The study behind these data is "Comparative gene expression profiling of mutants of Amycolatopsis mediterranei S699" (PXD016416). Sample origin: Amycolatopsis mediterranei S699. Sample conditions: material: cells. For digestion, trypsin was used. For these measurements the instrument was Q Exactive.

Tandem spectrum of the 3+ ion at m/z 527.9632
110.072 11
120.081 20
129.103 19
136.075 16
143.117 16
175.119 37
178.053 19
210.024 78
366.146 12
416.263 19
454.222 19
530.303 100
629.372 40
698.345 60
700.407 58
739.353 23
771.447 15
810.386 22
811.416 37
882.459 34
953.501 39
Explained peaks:
  175.119 y1
  416.263 y4
  530.303 y5
  629.372 y6
  698.345 b6
  700.407 y7
  771.447 y8
  882.459 b8
  953.501 b9
Matches: {"LSRPDELAAVNAGLR": 0.99}
Calculated monoisotopic mass: 1580.8635 Da; Organism: Amycolatopsis mediterranei; Precursor neutral mass: 1580.868 Da